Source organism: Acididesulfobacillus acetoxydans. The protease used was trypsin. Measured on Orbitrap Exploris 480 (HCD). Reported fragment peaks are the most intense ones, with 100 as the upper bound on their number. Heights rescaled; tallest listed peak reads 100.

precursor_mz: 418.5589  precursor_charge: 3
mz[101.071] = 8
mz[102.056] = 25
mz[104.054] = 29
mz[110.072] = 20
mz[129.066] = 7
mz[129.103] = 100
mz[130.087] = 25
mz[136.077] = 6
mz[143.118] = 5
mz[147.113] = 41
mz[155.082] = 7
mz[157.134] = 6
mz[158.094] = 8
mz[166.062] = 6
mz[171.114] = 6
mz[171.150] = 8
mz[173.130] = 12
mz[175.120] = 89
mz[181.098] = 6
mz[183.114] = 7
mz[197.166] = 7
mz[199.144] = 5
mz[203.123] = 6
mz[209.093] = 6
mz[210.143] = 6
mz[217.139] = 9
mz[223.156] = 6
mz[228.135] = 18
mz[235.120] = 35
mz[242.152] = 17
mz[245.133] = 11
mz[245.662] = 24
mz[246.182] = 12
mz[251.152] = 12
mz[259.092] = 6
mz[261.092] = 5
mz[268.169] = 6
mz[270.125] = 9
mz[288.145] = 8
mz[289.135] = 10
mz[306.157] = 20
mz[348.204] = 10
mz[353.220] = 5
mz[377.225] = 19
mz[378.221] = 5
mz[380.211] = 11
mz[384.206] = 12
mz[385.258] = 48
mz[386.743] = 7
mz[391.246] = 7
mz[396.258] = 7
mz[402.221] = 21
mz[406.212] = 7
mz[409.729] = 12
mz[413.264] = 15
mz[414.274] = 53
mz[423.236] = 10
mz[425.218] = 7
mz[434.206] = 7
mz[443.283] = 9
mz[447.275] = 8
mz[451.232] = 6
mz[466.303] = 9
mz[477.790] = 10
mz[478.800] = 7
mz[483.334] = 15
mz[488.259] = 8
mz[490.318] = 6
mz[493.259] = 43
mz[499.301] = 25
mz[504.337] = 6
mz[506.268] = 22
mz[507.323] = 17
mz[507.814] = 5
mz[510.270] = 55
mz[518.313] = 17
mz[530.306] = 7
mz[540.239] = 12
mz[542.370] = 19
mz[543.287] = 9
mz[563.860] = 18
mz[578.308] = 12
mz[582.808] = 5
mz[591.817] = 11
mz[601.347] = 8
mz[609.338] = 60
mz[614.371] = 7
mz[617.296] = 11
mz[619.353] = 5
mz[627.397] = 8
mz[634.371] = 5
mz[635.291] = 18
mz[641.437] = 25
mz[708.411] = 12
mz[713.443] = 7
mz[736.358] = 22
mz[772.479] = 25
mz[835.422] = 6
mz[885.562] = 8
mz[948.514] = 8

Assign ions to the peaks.
147.113,y1
246.182,y2
377.225,y3
506.268,y4
736.358,y6
835.422,y7
948.514,y8
543.287,y9(2+)
591.817,y10(2+)
306.157,b3
518.313,b5
619.353,b6
129.103,y1-H2O
130.087,y1-NH3
488.259,y4-H2O
617.296,y5-H2O
582.808,y10-H2O(2+)
288.145,b3-H2O
601.347,b6-H2O
490.318,a5
348.204,PHL internal
447.275,PHLV internal
102.056,Imm-E
104.054,Imm-M
110.072,Imm-H

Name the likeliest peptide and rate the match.
APHLVTEEMVK
Chance of being right: 99%
Lower-ranked matches: none found
Probably co-isolated: KLGALMVKPGLK, 3+, precursor 418.94. Ions: y4 414.274, b5 483.334, y5 542.370, b6 614.371, y6 641.437, b7 713.443, y7 772.479, y8 885.562